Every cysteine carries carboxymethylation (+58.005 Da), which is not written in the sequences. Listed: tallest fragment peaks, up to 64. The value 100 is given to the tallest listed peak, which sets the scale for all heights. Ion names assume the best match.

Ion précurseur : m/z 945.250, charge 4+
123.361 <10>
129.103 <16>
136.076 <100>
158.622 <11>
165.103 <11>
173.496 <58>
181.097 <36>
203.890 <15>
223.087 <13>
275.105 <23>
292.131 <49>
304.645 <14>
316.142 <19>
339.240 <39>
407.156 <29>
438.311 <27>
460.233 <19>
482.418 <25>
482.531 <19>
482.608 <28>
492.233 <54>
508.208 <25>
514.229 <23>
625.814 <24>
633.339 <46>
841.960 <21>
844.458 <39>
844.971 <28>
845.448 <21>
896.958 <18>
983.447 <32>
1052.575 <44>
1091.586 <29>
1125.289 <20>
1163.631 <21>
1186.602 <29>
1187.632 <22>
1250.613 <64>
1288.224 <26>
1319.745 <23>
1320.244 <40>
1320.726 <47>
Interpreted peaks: 983.447 (y(8)), 492.233 (y(8)++), 1250.613 (y(11)), 625.814 (y(11)++), 844.458 (y(15)++), 1319.745 (y(24)++), 292.131 (b(2)), 407.156 (b(3)), 508.208 (b(4)), 514.229 (b(9)++), 129.103 (y(1)-H2O), 460.233 (y(8)-CH4SO++), 1163.631 (y(21)-NH3++), 275.105 (b(2)-NH3), 339.240 (int. PLK), 438.311 (int. VPLK), 633.339 (int. PGVEHI), 136.076 (immonium Y), 1320.244 (y(24)++ isotope)
Match: YQDTPGVEHIPVVQIDLSVPLKVPGLPM(ox)SDQYVK (uncertain, 60%)

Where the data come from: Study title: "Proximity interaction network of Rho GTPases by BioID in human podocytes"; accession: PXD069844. The sample was taken from Homo sapiens. Sample conditions: material: immortalized podocytes, streptavidin pulldown; treatment: BioID bait Cdc42; genotype: wild type. The protein sample was treated with trypsin for digestion. Instrument of acquisition: Orbitrap Fusion.